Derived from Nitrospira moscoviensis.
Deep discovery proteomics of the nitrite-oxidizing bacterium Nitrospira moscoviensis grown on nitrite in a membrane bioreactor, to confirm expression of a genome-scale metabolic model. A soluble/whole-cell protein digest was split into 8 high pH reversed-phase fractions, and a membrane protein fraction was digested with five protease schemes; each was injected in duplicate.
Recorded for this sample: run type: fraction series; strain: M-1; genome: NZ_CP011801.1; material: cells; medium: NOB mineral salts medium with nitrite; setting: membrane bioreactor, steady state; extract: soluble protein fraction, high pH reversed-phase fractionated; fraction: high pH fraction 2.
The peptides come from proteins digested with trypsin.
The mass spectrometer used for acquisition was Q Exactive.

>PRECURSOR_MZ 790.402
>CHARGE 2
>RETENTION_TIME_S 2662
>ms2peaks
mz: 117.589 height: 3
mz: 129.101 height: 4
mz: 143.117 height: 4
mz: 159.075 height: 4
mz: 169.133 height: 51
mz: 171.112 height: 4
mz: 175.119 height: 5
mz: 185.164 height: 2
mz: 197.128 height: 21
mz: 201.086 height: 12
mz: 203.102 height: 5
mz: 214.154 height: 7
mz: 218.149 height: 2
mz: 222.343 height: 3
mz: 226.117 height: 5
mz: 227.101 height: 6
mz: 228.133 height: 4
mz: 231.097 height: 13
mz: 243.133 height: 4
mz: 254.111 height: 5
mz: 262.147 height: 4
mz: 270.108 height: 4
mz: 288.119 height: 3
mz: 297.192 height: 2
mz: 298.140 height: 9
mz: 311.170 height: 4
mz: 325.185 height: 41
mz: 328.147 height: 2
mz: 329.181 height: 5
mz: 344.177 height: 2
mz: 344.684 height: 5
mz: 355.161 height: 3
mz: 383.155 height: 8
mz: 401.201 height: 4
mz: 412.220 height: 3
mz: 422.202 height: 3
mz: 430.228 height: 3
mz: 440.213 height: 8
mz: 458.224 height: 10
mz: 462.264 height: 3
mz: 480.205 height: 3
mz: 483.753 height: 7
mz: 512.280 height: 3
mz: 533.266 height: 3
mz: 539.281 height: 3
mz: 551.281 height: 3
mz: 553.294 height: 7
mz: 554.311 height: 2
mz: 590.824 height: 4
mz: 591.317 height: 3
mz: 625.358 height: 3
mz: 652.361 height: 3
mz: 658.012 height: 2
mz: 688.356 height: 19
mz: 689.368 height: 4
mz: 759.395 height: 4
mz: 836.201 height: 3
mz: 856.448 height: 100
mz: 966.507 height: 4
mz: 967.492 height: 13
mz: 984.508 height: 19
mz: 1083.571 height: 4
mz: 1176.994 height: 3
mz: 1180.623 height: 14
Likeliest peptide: QAAEPVQPAPETVSR
P(correct): 99%
Competing matches: none found
Modifications: none
Molecular formula: C67H110N20O24
Matched intensity: 74%
Bonds covered: 10 of 14
Protein match: Glutamyl-tRNA reductase (hemA, A0A0K2GC53)
Residues: 442-456
Organism: Nitrospira moscoviensis
Measured neutral mass: 1578.789 Da
Fragment matches: 169.13 PV-CO internal; 175.12 y1; 197.13 PV internal; 201.09 AE internal; 203.10 ET-CO internal; 226.12 QP internal; 227.10 EP internal; 228.13 VQ internal; 231.10 ET internal; 254.11 b3-NH3; 262.15 y2; 298.14 AEP internal; 325.19 PVQ internal; 328.15 PET internal; 383.16 b4-NH3; 462.26 y4; 480.21 b5-NH3; 483.75 y9-H2O++; 590.82 y11++; 591.32 y5; 688.36 y6; 759.40 y7; 856.45 y8; 966.51 y9-H2O; 967.49 y9-NH3; 984.51 y9; 1083.57 y10; 1180.62 y11